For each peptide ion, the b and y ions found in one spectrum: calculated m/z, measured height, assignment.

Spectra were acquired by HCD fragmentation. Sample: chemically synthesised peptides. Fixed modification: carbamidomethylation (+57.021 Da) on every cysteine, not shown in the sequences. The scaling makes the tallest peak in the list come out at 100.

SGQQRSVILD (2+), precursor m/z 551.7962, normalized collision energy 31
<peaks>
m/z 134.045 I 5 y1
m/z 145.061 I 2 b2
m/z 247.129 I 48 y2
m/z 273.119 I 2 b3
m/z 322.659 I 3 b6++
m/z 360.213 I 3 y3
m/z 372.193 I 15 b7++
m/z 428.735 I 9 b8++
m/z 485.277 I 2 b9++
m/z 557.279 I 5 b5
m/z 644.311 I 6 b6
m/z 702.414 I 2 y6
m/z 743.379 I 53 b7
m/z 830.473 I 4 y7
m/z 856.464 I 100 b8
m/z 969.548 I 4 b9
</peaks>

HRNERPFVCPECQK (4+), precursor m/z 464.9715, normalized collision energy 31
<peaks>
m/z 147.113 I 5 y1
m/z 275.171 I 2 y2
m/z 313.163 I 10 b7+++
m/z 331.152 I 15 y5++
m/z 346.186 I 7 b8+++
m/z 347.181 I 3 b5++
m/z 399.530 I 5 b9+++
m/z 411.168 I 2 y6++
m/z 435.202 I 20 y3
m/z 469.241 I 57 b7++
m/z 518.775 I 100 b8++
m/z 537.253 I 2 b4
m/z 564.245 I 11 y4
m/z 598.791 I 34 b9++
m/z 661.297 I 51 y5
m/z 711.838 I 6 b11++
m/z 725.334 I 2 y11++
m/z 821.328 I 3 y6
</peaks>

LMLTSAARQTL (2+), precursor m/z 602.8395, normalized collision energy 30
<peaks>
m/z 132.102 I 9 y1
m/z 233.150 I 6 y2
m/z 245.132 I 100 b2
m/z 358.216 I 16 b3
m/z 424.235 I 3 y8++
m/z 459.264 I 7 b4
m/z 480.777 I 3 y9++
m/z 517.309 I 9 y4
m/z 537.292 I 9 b10++
m/z 546.296 I 9 b5
m/z 588.346 I 26 y5
m/z 659.383 I 31 y6
m/z 746.416 I 76 y7
m/z 844.471 I 4 b8
m/z 847.463 I 100 y8
m/z 960.547 I 91 y9
m/z 972.530 I 5 b9
m/z 1073.577 I 3 b10
m/z 1091.588 I 11 y10
</peaks>

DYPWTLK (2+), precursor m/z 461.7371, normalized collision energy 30
<peaks>
m/z 147.113 I 10 y1
m/z 260.197 I 6 y2
m/z 279.098 I 7 b2
m/z 322.692 I 49 y5++
m/z 361.245 I 21 y3
m/z 547.324 I 18 y4
m/z 644.377 I 100 y5
</peaks>